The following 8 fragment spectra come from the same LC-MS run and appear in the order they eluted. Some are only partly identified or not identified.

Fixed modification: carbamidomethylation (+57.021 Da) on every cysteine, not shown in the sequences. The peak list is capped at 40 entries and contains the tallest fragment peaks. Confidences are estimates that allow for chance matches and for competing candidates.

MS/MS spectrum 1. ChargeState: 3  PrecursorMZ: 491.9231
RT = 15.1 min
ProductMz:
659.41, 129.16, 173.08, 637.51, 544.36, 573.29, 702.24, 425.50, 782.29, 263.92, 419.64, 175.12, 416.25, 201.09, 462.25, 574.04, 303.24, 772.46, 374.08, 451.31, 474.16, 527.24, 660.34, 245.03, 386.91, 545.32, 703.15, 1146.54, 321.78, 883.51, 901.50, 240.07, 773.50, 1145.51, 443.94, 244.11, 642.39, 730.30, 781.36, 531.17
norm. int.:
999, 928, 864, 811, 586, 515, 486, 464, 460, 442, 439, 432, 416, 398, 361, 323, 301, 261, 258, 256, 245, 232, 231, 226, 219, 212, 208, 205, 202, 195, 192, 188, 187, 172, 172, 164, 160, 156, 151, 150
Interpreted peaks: {"175.12": "y_1 +R", "201.09": "y_3(2+) +PE", "416.25": "y_7(2+)", "642.39": "b_5", "321.78": "b_5(2+)", "240.07": "b_2-H2O", "244.11": "b_6(3+) or b_4(2+)"}
Proposed peptide: KEMPRSELTPER isolated at M+1
Confidence: 30%
Other possibilities: KPEDTAEDLTAKR (prob. 25%)
More than one sequence is compatible with the scan.

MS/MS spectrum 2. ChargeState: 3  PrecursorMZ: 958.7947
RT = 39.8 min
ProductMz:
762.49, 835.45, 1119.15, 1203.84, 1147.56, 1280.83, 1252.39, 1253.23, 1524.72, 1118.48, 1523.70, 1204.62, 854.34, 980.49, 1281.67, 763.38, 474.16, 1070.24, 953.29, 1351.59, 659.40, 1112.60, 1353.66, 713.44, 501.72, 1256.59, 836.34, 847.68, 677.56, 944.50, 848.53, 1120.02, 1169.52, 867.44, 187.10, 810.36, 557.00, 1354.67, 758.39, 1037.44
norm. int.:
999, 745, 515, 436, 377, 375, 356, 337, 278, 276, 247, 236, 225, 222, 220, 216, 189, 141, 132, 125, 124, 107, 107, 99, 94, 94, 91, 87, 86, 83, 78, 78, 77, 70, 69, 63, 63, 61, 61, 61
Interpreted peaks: {"474.16": "y_4", "659.40": "y_6 +GK", "758.39": "y_7 +V", "944.50": "y_9 +GE", "1112.60": "y_11 +PA", "557.00": "y_11(2+)", "1169.52": "y_12 +G", "1256.59": "y_13 +S", "1353.66": "y_14 +P", "677.56": "y_14(2+)", "1523.70": "y_16 +P[Oxidation]G", "762.49": "y_16(2+)", "847.68": "y_18(2+) +GL", "1070.24": "y_22(2+)", "1118.48": "y_23(2+) +P", "1147.56": "y_24(2+) +G", "1203.84": "y_25(2+) +P[Oxidation]", "1252.39": "y_26(2+) +P", "835.45": "y_26(3+)", "1280.83": "y_27(2+) +G", "854.34": "y_27(3+)", "187.10": "b_2 +GE", "1351.59": "b_14", "1354.67": "y_14 M+1", "1524.72": "y_16 M+1"}
Proposed peptide: GEQGPP[Oxidation]GPP[Oxidation]GFQGLP[Oxidation]GPSGPAGEVGKP[Oxidation]GER
Confidence: 70%

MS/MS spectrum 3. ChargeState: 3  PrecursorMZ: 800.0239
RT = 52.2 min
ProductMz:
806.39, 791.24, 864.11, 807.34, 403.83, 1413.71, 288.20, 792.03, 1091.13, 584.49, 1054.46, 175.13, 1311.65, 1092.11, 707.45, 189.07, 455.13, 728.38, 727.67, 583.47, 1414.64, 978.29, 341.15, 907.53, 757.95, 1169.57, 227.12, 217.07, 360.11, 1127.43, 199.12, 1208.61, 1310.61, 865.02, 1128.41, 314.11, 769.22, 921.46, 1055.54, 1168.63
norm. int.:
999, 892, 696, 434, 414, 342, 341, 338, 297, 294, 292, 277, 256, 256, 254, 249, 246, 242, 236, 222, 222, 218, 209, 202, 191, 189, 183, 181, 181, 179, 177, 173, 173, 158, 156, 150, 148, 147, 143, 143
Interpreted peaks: {"175.13": "y_1 +R", "806.39": "y_6", "403.83": "y_6(2+)", "907.53": "y_7 +T", "1054.46": "y_8 +F", "1169.57": "y_9 +D", "1413.71": "y_11 +PF", "707.45": "y_11(2+)", "757.95": "y_12(2+) +T", "864.11": "y_14(2+) +PD", "921.46": "y_15(2+) +N[Deamidated]", "978.29": "y_16(2+) +N", "728.38": "y_18(3+) +PE", "217.07": "b_2 +DT", "314.11": "b_3 +P", "769.22": "b_7", "199.12": "b_2-H2O", "189.07": "a_2", "807.34": "y_6 M+1", "1055.54": "y_8 M+1", "1414.64": "y_11 M+1"}
Proposed peptide: DTPENN[Deamidated]PDTPFDFTPENYKR
Confidence: 70%
Other possibilities: DTPEN[Deamidated]NPDTPFDFTPENYKR (prob. 15%); DTPENNPDTPFDFTPENYKR isolated at M+1 (prob. 5%)
Protein match: NADH dehydrogenase [ubiquinone] flavoprotein 2, mitochondrial (NDUFV2, P19404)

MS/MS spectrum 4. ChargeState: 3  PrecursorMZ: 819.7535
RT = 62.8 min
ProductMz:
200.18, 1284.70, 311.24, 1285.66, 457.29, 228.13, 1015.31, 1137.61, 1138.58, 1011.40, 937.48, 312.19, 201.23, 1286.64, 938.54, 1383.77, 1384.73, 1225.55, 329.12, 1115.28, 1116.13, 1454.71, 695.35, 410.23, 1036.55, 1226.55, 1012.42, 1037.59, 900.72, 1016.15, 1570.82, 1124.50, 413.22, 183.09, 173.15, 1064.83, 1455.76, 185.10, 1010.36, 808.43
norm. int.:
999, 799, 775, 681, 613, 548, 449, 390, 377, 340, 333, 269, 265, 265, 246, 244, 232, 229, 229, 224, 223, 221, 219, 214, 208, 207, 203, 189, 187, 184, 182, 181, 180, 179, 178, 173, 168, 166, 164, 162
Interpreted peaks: {"457.29": "y_4", "695.35": "y_6 +TH", "808.43": "y_7 +L", "937.48": "y_8 +E", "1036.55": "y_9 +V", "1137.61": "y_10 +T", "1284.70": "y_11 +F", "1383.77": "y_12 +V", "1454.71": "y_13 +A", "900.72": "y_16(2+) +TQ[Deamidated]D", "1015.31": "y_18(2+) +TE", "1064.83": "y_19(2+) +V", "228.13": "b_2 +NL", "329.12": "b_3 +T", "311.24": "b_3-H2O", "410.23": "b_4-H2O", "200.18": "a_2", "938.54": "y_8 M+1", "1285.66": "y_11 M+1", "1384.73": "y_12 M+1", "1455.76": "y_13 M+1"}
Proposed peptide: NLTVTETQ[Deamidated]DAVFTVELTHPNVK
Confidence: 55%

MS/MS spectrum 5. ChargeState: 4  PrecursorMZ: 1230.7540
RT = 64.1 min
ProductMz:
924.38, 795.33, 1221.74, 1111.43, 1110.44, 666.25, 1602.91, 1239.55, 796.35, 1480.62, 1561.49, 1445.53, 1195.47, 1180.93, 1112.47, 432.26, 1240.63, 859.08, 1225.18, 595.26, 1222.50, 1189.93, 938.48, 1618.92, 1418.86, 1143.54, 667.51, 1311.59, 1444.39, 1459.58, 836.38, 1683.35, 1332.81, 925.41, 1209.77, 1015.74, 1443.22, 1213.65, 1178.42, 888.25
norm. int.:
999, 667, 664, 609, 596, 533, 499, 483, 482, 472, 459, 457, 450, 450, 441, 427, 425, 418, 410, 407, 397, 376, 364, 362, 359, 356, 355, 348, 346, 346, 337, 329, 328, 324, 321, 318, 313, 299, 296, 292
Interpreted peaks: {"432.26": "y_3 +QER", "595.26": "y_4 +Y", "666.25": "y_5 +A", "795.33": "y_6 +E", "924.38": "y_7 +E", "1110.44": "y_8 +W", "1239.55": "y_9 +E", "1444.39": "y_22(2+)", "1111.43": "y_26(3+)", "938.48": "b_7", "1311.59": "b_10 +EED", "859.08": "b_13(2+) +FEE", "1178.42": "b_9-H2O or b_28-H2O(3+)", "925.41": "y_7 M+1", "1240.63": "y_9 M+1"}
Proposed peptide: KEVHEEWEEDFEEGQEYYEREEGYDEGEEEWEEAYQER isolated at M+2
Confidence: 90%
Mods: none; Monoisotopic mass: 4916.9547 Da; Protein match: Titin (TTN, Q8WZ42)

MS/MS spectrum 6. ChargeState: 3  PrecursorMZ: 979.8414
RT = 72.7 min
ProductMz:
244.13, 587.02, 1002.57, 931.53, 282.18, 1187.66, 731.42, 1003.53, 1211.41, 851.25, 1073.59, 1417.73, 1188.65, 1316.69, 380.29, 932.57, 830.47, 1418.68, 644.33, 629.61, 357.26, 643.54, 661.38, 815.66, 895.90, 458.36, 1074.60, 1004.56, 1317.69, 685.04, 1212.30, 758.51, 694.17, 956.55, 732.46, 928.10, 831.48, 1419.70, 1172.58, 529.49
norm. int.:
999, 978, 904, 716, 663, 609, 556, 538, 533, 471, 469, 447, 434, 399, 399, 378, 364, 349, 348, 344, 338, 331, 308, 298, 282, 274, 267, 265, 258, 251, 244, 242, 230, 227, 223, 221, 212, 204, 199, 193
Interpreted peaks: {"244.13": "y_2 +PK", "357.26": "y_3 +L", "458.36": "y_4 +T", "644.33": "y_5 +W", "731.42": "y_6 +S", "830.47": "y_7 +V", "931.53": "y_8 +T", "1002.57": "y_9 +A", "1073.59": "y_10 +A", "1188.65": "y_11 +N[Deamidated]", "1317.69": "y_12 +E", "1418.68": "y_13 +T", "1211.41": "y_23(2+)", "895.90": "y_26-H2O(3+)", "1172.58": "b_12-H2O", "732.46": "y_6 M+1", "831.48": "y_7 M+1", "932.57": "y_8 M+1", "1003.53": "y_9 M+1", "1419.70": "y_13 M+1"}
Proposed peptide: FSPPSPPGKPVVTDITEN[Deamidated]AATVSWTLPK
Confidence: 50%
Other possibilities: FSPPSPPGKPVVTDITENAATVSWTLPK isolated at M+1 (prob. 25%)
Either deamidation, or the instrument picked a heavier isotope.

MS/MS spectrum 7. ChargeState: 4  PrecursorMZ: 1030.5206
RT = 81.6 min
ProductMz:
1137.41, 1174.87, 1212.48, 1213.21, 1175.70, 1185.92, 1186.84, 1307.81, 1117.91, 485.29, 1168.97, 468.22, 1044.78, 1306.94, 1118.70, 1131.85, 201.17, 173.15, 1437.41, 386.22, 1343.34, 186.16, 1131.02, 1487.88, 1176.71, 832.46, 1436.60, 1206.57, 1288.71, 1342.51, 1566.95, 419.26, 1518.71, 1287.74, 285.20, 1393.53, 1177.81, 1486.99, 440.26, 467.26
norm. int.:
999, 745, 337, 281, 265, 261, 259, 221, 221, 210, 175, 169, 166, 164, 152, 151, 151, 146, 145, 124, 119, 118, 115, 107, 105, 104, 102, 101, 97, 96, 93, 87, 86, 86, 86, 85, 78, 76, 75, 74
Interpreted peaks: {"419.26": "y_3 +MIR", "832.46": "y_7", "1288.71": "y_11", "1518.71": "y_13 +TE", "1137.41": "y_20(2+)", "1185.92": "y_21(2+) +P", "1393.53": "y_26(2+)", "1436.60": "y_27(2+) +S", "1486.99": "y_28(2+) +T", "1117.91": "y_32(3+)", "1174.87": "y_34(3+) +LG", "1212.48": "y_35(3+) +I", "201.17": "b_2 +SL", "386.22": "b_4 +AN", "485.29": "b_5 +V", "467.26": "b_5-H2O", "468.22": "b_5-NH3", "173.15": "a_2", "1044.78": "b_22-H2O(2+) or y_30(3+)", "1342.51": "y_25(2+) or b_28-H2O(2+)"}
Proposed peptide: SLANVILGGYGTTSTAGGKPMEISGTHTEIN[Deamidated]LDNAIDMIR
Confidence: 60%
Other possibilities: SLANVILGGYGTTSTAGGKPMEISGTHTEINLDNAIDMIR isolated at M+1 (prob. 20%)

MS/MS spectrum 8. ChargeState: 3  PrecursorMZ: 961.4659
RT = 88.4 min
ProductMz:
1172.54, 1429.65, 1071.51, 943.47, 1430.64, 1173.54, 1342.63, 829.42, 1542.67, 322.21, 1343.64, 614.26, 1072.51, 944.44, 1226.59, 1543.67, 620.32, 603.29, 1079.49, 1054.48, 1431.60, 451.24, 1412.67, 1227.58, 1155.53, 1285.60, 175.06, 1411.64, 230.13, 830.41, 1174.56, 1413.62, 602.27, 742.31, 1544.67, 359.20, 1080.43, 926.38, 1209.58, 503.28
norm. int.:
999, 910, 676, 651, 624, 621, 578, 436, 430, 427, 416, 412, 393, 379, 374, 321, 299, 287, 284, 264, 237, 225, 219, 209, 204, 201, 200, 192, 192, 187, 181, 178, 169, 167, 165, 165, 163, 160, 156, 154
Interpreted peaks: {"175.06": "y_1 +R", "322.21": "y_2 +F", "451.24": "y_3 +E", "614.26": "y_4 +Y", "742.31": "y_5 +Q", "829.42": "y_6 +S", "943.47": "y_7 +N", "1071.51": "y_8 +Q", "1172.54": "y_9 +T", "1285.60": "y_10 +L", "1342.63": "y_11 +G", "1429.65": "y_12 +S", "1542.67": "y_13 +I", "620.32": "b_6", "926.38": "y_7-NH3", "1054.48": "y_8-NH3", "1155.53": "y_9-NH3", "1411.64": "y_12-H2O", "1412.67": "y_12-NH3", "503.28": "b_5-H2O", "602.27": "b_6-H2O", "603.29": "b_6-NH3", "1209.58": "b_11-H2O", "830.41": "y_6 M+1", "944.44": "y_7 M+1", "1072.51": "y_8 M+1", "1173.54": "y_9 M+1", "1343.64": "y_11 M+1", "1413.62": "y_12-NH3 M+1", "1430.64": "y_12 M+1", "1543.67": "y_13 M+1"}
Proposed peptide: ASFTNVTETQ[Deamidated]FIISGLTQNSQYEFR
Confidence: 65%
Other possibilities: ASFTNVTETQFIISGLTQNSQYEFR isolated at M+1 (prob. 20%)
Protein match: Titin (TTN, Q8WZ42)

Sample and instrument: Sample organism: Homo sapiens. Sample details: material: skeletal muscle biopsy; clinical group: healthy (no neuromuscular disorder); extract: whole tissue protein lysate, tryptic digest. Proteolysis was carried out with trypsin. Acquisition: HCD on Orbitrap Fusion Lumos. Fragments were measured at unit resolution, so match them within 0.5 m/z.